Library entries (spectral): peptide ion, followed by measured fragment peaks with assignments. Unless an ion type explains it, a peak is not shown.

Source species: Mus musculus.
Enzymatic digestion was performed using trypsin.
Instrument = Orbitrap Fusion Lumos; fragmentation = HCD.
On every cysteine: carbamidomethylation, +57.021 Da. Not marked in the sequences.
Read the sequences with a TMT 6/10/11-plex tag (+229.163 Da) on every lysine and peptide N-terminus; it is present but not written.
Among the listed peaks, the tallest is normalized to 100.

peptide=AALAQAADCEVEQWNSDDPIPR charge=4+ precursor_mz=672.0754
133.0429	3	imm(C(cam))
159.0915	20	imm(W)
175.1187	4	y1+
183.1488	3	internal PI-CO
200.1030	4	internal AQ
211.1440	3	internal PI
229.1182	3	internal EV
230.1696	4	cleaved tag
240.0977	3	internal EQ-H2O
255.1452	12	y2-NH3+
258.1085	7	internal EQ
262.0854	3	internal CE-CO
272.1718	22	y2+
276.0648	8	internal DC
290.0804	8	internal CE
301.2071	7	b1+
372.2444	22	b2+
389.1487	5	internal CEV
405.1075	7	internal DCE
457.3334	6	a3+
482.3087	100	y4+
485.3286	58	b3+
504.1776	3	internal DCEV
528.3721	3	a4+
556.3658	52	b4+
597.3360	11	y5+
656.4299	3	a5+
684.4244	38	b5+
712.3627	5	y6+
755.4613	17	b6+
799.3941	12	y7+
826.4987	7	b7+
896.4150	6	y8-NH3+
913.4373	18	y8+
941.5255	9	b8+
1082.4905	4	y9-NH3+
1099.5184	13	y9+
1210.5557	5	y10-NH3+
1227.5747	5	y10+
1230.5985	6	b10+
1339.6029	3	y11-NH3+
1356.6184	7	y11+
1357.6217	8	y11+ M+1
Probability correct: 99%

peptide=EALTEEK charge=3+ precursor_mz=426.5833
203.1026	5	internal TE-CO
213.0870	4	internal TE-H2O
230.1702	22	cleaved tag
231.0975	3	internal TE
244.1574	4	y2-H2O++
331.2181	10	a1+
359.2130	48	b1+
359.2490	1	y1-NH3+
376.2760	54	y1+
402.2553	23	a2+
430.2501	100	b2+
487.3081	15	y2-H2O+
505.3187	42	y2+
515.3394	14	a3+
543.3343	42	b3+
616.3503	11	y3-H2O+
616.3870	2	a4+
626.3713	23	b4-H2O+
634.3610	17	y3+
644.3818	8	b4+
735.4081	4	y4+
745.4296	2	a5+
755.4150	1	b5-H2O+
773.4241	3	b5+
Probability correct: 99%

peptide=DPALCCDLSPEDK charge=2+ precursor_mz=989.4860
141.1022	3	internal PA-CO
169.0970	6	internal PA
230.1700	77	cleaved tag
282.1812	5	internal PAL
345.1973	100	b1+
376.2758	77	y1+
436.0959	9	internal CCD
442.2117	5	internal PALC
442.2502	11	b2+
485.2924	20	a3+
491.3029	20	y2+
513.2872	40	b3+
549.1797	7	internal LCCD
598.3766	15	a4+
620.3456	5	y3+
626.3713	28	b4+
699.3888	3	y4-H2O+
717.2698	16	internal PALCCD
717.3981	97	y4+
758.4083	7	a5+
786.4049	14	b5+
804.4302	44	y5+
817.3915	4	y12++
917.5143	33	y6+
918.4379	5	a6+
946.4329	6	b6+
980.4808	6	precursor-H2O++
1032.5410	14	y7+
1061.4590	77	b7+
1146.5488	5	a8+
1174.5439	23	b8+
1192.5712	19	y8+
1233.5817	8	a9+
1243.5646	11	b9-H2O+
1261.5765	29	b9+
1352.6019	26	y9+
1465.6873	11	y10+
1487.6666	4	b11+
1536.7216	4	y11+
1602.6967	14	b12+
1615.7615	5	y12-H2O+
1633.7758	38	y12+
Probability correct: 99%

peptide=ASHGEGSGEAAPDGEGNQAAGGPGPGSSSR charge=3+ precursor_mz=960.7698
175.1188	21	y1+
213.0871	19	internal PD
270.1089	17	internal PDG
349.1830	16	y3+
388.2396	16	b2+
428.2117	24	b7++
447.7168	16	b8-H2O++
456.1731	17	internal PDGEG
456.7233	19	b8++
521.2438	82	b9++
525.2974	33	b3+
556.7630	84	b10++
582.3203	21	b4+
590.2889	23	y6+
592.2815	30	b11++
647.3126	24	y7+
711.3649	33	b5+
744.3624	55	y8+
801.3829	36	y9+
858.4062	86	y10+
929.4447	79	y11+
1000.4821	60	y12+
1041.4771	56	b9+
1112.5161	91	b10+
1155.5596	24	a11+
1183.5542	100	b11+
1299.6083	31	y15+
1485.6737	26	y17+
1486.6702	35	y17+ M+1
Probability correct: 99%

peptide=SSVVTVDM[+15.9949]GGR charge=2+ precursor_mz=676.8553
158.0919	5	y1-NH3+
175.1182	7	y1+
230.1693	20	cleaved tag
232.1394	3	y2+
272.1346	3	y3-NH3+
289.1611	5	y3+
289.2068	3	a1+
317.2013	5	b1+
372.1977	36	y4-CH4SO+
376.2384	3	a2+
404.2330	9	b2+
436.1958	7	y4+
475.3061	11	a3+
503.3011	17	b3+
574.3743	5	a4+
602.3684	14	b4+
644.8542	100	precursor-CH4SO++
685.4058	5	b5-H2O+
687.3383	4	y7-CH4SO+
703.4159	14	b5+
774.4877	5	a6+
784.4723	3	b6-H2O+
786.4055	4	y8-CH4SO+
802.4842	4	b6+
885.4764	3	y9-CH4SO+
889.5144	9	a7+
917.5094	28	b7+
972.5065	10	y10-CH4SO+
1000.5456	2	b8-CH4SO+
Probability correct: 99%